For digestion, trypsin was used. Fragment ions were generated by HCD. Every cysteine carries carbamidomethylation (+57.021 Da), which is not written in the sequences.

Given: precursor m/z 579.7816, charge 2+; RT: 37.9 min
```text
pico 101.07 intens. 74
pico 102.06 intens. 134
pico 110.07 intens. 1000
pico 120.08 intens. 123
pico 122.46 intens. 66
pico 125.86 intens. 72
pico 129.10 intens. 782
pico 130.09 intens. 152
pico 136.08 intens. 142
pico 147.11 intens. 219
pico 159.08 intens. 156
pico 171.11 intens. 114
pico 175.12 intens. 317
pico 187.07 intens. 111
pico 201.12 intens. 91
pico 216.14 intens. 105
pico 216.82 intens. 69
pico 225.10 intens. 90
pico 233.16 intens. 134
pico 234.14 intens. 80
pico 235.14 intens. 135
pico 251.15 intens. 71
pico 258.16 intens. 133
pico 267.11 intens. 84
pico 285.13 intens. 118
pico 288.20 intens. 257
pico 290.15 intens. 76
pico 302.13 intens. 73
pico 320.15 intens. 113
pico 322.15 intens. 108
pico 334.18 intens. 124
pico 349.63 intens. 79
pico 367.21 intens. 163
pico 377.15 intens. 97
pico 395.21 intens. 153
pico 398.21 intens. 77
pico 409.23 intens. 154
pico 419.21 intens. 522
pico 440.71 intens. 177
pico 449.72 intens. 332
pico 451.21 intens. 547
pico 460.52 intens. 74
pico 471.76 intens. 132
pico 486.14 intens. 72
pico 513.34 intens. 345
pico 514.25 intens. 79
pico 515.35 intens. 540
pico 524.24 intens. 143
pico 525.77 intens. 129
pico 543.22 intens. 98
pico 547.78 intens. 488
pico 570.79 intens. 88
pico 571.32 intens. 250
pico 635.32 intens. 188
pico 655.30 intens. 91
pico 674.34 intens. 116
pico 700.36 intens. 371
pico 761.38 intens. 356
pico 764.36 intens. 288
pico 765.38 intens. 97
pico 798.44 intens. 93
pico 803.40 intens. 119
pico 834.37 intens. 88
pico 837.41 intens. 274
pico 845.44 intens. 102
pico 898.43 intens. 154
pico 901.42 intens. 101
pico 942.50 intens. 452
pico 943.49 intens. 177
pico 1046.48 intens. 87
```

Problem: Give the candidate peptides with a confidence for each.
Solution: TGVHEALEM(+15.99)R
ID confidence: confident
Alternatives: none

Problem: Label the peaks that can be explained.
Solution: 102.06 [imm E], 110.07 [imm H], 159.08 [b2+], 175.12 [y1+], 258.16 [y2-CH4SO+], 322.15 [y2+], 367.21 [a4+], 395.21 [b4+], 419.21 [b8++], 451.21 [y7++], 524.24 [b5+], 547.78 [p-CH4SO++], 570.79 [p-H2O++], 571.32 [y5-CH4SO+], 635.32 [y5+], 700.36 [y6-CH4SO+], 764.36 [y6+], 837.41 [b8+], 901.42 [y7+]

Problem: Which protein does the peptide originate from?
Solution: Enolase 1 (ENO1, P00924, Saccharomyces cerevisiae), residues 41 to 50.